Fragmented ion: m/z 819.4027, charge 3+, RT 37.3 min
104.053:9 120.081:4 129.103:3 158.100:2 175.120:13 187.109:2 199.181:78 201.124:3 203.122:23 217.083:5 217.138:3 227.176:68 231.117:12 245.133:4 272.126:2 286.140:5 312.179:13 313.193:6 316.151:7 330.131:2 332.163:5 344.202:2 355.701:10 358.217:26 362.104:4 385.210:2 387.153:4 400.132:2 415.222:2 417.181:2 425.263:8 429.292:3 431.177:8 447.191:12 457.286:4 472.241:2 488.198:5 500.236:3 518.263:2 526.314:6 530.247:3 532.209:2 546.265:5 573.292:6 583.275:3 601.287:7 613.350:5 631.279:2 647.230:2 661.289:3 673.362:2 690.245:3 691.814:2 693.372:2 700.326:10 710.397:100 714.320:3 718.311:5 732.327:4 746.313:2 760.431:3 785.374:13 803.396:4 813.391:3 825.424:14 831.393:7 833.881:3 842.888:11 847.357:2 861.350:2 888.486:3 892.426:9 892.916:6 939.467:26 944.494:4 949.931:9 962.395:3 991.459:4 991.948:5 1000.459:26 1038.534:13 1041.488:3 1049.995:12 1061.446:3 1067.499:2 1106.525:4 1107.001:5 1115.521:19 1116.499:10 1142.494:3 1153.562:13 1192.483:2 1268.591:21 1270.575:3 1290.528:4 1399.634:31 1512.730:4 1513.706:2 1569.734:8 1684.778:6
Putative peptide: LIMVTDVDGIMDDVNDPSTLHR (almost certain)
Theoretical neutral mass: 2455.1723 Da; Precursor error: +5.7 ppm; Share of listed intensity explained: 84%; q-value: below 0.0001; Source protein: Acetylglutamate kinase (argB, Q6M154); Location: 207-228; Taxon: Methanococcus maripaludis; Neutral mass: 2455.186 Da; Residues the ladder does not order: none
What each peak is: 104.05 (imm. M), 175.12 (y1), 199.18 (a2), 201.12 (int VT), 203.12 (int MV-CO), 217.08 (int TD), 217.14 (int IM-CO), 227.18 (b2), 231.12 (int MV), 245.13 (int IM), 272.13 (int VDG), 286.14 (int DGI), 312.18 (y2), 316.15 (int VTD), 330.13 (int DVD), 332.16 (int MVT), 344.20 (int IMV), 355.70 (y6^2), 358.22 (b3), 362.10 (int MDD), 385.21 (int VDGI), 387.15 (int DVDG), 415.22 (int VTDV), 417.18 (int DGIM), 425.26 (y3), 429.29 (a4), 431.18 (int TDVD), 447.19 (int MVTD), 457.29 (b4), 526.31 (y4), 613.35 (y5), 673.36 (b6), 691.81 (y12-NH3^2), 693.37 (y6-NH3), 700.33 (y12^2), 710.40 (y6), 785.37 (y14^2), 813.39 (p-H2O^3), 825.42 (y7), 833.88 (y15-H2O^2), 842.89 (y15^2), 892.43 (y16^2), 939.47 (y8), 944.49 (b9), 949.93 (y17^2), 991.46 (y18-H2O^2), 991.95 (y18-NH3^2), 1000.46 (y18^2), 1038.53 (y9), 1041.49 (y19-NH3^2), 1050.00 (y19^2), 1106.53 (y20-H2O^2), 1107.00 (y20-NH3^2), 1115.52 (y20^2), 1153.56 (y10), 1268.59 (y11), 1399.63 (y12), 1512.73 (y13), 1569.73 (y14), 1684.78 (y15)

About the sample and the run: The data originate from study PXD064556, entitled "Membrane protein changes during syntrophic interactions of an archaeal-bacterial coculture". Species listed for the study: Nitratidesulfovibrio vulgaris str. Hildenborough and Methanococcus maripaludis S2. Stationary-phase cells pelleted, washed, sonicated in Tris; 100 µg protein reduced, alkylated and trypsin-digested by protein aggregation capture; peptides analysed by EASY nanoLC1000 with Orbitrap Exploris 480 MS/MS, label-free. Sample conditions: treatment: monoculture; material: whole cells; medium: CCMA medium, anaerobic, 37 °C; time: stationary phase. Enzyme used for proteolysis: trypsin. Spectra were recorded on Orbitrap Exploris 480 using HCD fragmentation.